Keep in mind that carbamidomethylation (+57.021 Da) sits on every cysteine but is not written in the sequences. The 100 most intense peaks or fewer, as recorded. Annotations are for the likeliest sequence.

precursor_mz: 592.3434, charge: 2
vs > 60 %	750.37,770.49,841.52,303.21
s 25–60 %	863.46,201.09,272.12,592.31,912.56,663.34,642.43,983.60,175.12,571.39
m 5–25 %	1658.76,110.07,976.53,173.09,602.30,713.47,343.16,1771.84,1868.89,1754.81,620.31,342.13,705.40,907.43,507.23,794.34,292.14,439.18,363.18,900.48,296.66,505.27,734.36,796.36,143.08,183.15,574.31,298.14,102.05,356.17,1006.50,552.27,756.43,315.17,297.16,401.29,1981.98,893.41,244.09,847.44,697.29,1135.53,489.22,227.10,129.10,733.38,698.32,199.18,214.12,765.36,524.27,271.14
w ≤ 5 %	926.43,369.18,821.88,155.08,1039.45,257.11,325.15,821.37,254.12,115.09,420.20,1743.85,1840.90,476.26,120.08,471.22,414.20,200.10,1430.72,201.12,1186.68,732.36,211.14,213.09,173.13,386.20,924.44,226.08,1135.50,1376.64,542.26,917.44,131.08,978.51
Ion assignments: 175.12 -> y1, 401.29 -> y3, 571.39 -> y5, 642.43 -> y6, 713.47 -> y7, 770.49 -> y8, 841.52 -> y9, 912.56 -> y10, 983.60 -> y11, 201.09 -> b2, 272.12 -> b3, 343.16 -> b4, 414.20 -> b5, 471.22 -> b6, 542.26 -> b7, 254.12 -> b3-H2O, 325.15 -> b4-H2O, 173.09 -> a2, 315.17 -> a4, 386.20 -> a5, 200.10 -> internal AAG, 214.12 -> internal AAA, 271.14 -> internal AAAG, 102.05 -> imm. E
Proposed peptide: AEAAAGAAGILLR (99%)
PTMs: none; Chemical formula: C51H90N16O16; Calculated mass: 1182.6721 Da; Precursor error: +0.1 ppm; Explained intensity: 39%; Bonds covered: 9 of 12; Neutral mass: 1182.672 Da; Residues the ladder does not order: A1-E2, G9-I10

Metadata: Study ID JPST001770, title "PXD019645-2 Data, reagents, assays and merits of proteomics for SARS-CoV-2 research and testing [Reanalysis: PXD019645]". Digestion of the proteins employed trypsin. Recorded on Orbitrap Fusion Lumos.